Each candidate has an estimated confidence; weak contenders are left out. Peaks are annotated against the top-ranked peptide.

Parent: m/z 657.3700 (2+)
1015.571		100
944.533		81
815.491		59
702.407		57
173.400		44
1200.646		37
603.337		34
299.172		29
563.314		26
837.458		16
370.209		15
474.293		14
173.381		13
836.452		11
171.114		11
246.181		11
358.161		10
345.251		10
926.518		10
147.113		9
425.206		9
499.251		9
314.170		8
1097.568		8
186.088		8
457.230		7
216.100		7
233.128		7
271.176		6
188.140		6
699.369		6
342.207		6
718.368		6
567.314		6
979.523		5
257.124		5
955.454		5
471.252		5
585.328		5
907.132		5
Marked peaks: 147.113: y1; 171.114: b2; 186.088: GQ internal; 246.181: y2; 257.124: GQA internal; 271.176: a3; 299.172: b3; 314.170: AEL internal; 345.251: y3; 358.161: VEE internal; 370.209: b4; 457.230: VEEV internal; 474.293: y4; 499.251: b5; 563.314: y10-H2O++; 585.328: y5-H2O; 603.337: y5; 702.407: y6; 815.491: y7; 926.518: y8-H2O; 944.533: y8; 1015.571: y9; 1200.646: y11
Proposed sequence: LGQAELVEEVVK
Chance of being right: 0.99
Runners-up: nothing close
Elemental formula: C58H100N14O20
Calculated monoisotopic mass: 1312.7238 Da
Bonds covered: 11 of 11
Protein: Shikimate kinase (aroK2, A0A0D8FVB8)
Protein positions: 82-93
Observed mass: 1312.725 Da

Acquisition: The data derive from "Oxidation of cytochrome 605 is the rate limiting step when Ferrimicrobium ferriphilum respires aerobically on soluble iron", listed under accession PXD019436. Sample from Ferrimicrobium acidiphilum DSM 19497. Proteins were subjected to digestion with trypsin. The mass spectrometer used was Orbitrap Fusion, with HCD as the fragmentation method.